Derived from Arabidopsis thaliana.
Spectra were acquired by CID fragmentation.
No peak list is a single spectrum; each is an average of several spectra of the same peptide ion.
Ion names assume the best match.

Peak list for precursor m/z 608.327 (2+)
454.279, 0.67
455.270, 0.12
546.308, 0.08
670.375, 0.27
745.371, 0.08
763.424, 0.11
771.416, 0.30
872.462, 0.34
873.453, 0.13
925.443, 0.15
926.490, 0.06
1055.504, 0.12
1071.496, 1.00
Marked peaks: 454.279 -> y2, 872.462 -> y6, 771.416 -> y5, 670.375 -> y4, 925.443 -> b7, 873.453 -> y6 iso1, 745.371 -> b6-NH3, 546.308 -> b4, 926.490 -> y7-NH3
Top hit: (+144.10)-QATTSEYK(+144.10) (0.99)
Modifications: an iTRAQ 4-plex tag on the N-terminus and an iTRAQ 4-plex tag on K8 | Elemental formula: C47[13C]6H86N12[15N]2O18 | Calculated monoisotopic mass: 1214.6387 Da | Intensity explained: 61% | Bond coverage: 5 of 7 | Protein match: Serine hydroxymethyltransferase 1, mitochondrial (SHM1, Q9SZJ5) | Position in protein: 346-353 | Taxon: Arabidopsis thaliana | Residues whose order the peaks leave open: Q1-A2, S5-E6